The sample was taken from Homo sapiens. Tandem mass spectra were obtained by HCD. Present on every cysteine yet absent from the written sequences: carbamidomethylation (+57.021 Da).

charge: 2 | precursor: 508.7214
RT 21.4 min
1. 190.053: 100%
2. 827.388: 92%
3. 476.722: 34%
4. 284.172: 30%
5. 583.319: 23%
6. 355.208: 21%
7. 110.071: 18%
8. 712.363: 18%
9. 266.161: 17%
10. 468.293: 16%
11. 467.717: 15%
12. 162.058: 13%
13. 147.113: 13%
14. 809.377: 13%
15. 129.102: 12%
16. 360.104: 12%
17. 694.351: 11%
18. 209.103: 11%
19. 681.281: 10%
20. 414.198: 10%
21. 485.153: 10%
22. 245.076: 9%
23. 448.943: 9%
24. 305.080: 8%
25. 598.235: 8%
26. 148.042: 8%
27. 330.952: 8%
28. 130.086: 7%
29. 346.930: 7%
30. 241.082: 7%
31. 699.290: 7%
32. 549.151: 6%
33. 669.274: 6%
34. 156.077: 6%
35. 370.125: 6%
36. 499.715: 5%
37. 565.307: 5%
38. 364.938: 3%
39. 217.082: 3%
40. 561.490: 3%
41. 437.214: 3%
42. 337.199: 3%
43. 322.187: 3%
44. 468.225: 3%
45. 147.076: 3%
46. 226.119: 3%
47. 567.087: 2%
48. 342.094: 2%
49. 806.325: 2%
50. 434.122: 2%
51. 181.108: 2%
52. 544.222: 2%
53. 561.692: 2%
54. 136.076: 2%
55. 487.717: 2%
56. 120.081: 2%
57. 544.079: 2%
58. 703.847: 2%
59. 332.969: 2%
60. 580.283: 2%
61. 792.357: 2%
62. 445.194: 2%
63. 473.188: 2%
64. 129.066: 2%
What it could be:
#1 [Acetyl]-M[Oxidation]DEDIAHK | 99%
Formula: C41H65N11O17S; Precursor error: +0.2 ppm; Bond coverage: 7 of 7; Source protein: Glutamate receptor ionotropic, delta-1 (GRID1, Q9ULK0); Species: Homo sapiens; Observed mass: 1015.428 Da; Residues whose order the peaks leave open: none
Fragment ions: [(147.11, "y1"), (284.17, "y2"), (355.21, "y3"), (468.29, "y4"), (583.32, "y5"), (712.36, "y6"), (827.39, "y7"), (414.20, "y7++"), (190.05, "b1"), (305.08, "b2"), (434.12, "b3"), (549.15, "b4"), (129.10, "y1-H2O"), (130.09, "y1-NH3"), (266.16, "y2-H2O"), (337.20, "y3-H2O"), (565.31, "y5-H2O"), (694.35, "y6-H2O"), (809.38, "y7-H2O"), (241.08, "b2-CH4SO"), (370.13, "b3-CH4SO"), (485.15, "b4-CH4SO"), (598.24, "b5-CH4SO"), (669.27, "b6-CH4SO"), (806.33, "b7-CH4SO"), (162.06, "a1"), (476.72, "precursor-CH4SO++"), (499.72, "precursor-H2O++"), (181.11, "int(AH-CO)"), (209.10, "int(AH)"), (217.08, "int(DE-CO)"), (245.08, "int(DE)"), (322.19, "int(IAH)"), (342.09, "int(DED-H2O)"), (360.10, "int(DED)"), (437.21, "int(DIAH)"), (473.19, "int(DEDI)"), (110.07, "H immonium")]